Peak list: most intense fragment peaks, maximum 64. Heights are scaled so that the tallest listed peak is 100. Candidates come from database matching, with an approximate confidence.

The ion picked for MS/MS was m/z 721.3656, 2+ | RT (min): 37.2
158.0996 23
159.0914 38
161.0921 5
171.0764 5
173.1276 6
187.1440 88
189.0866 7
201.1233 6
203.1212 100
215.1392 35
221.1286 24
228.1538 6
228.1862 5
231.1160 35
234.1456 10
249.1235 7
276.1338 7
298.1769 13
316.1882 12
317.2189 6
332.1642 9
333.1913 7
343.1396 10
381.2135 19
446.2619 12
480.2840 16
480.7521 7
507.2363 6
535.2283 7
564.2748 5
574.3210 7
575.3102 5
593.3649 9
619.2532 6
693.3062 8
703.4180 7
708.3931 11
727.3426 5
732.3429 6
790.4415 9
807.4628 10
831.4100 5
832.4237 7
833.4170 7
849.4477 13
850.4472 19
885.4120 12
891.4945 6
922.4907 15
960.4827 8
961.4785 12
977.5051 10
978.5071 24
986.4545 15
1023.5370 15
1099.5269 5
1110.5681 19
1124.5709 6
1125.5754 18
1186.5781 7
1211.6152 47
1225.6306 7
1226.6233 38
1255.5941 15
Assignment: MVTSTDVDIVFSK
Estimated confidence: 0.99
Modifications: none | Error: -0.3 ppm | Intensity explained: 34% | Bonds covered: 10 of 12 | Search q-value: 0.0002 | From protein: Tubulin polymerization promoting protein family member 2 (TPPP2, A0A9L0TT02)
Explained peaks: y2 234.1456, y3 381.2135, y4 480.2840, y5 593.3649, y6 708.3931, y7 807.4628, y8 922.4907, y9 1023.5370, y10 1110.5681, y11 1211.6152, b2 231.1160, b3 332.1642, y7-NH3 790.4415, a2 203.1212
Probably mixed in: TITFQQFQEAVK, 2+, precursor 720.38. Ions: b2 215.1392, b3 316.1882, y3 317.2189, y4 446.2619, y5 574.3210, y7 849.4477, y8 977.5051, y9 1124.5709

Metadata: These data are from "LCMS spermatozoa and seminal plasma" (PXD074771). Sample: Equus caballus. Digested with trypsin. Instrument: Q Exactive HF; fragmentation: HCD.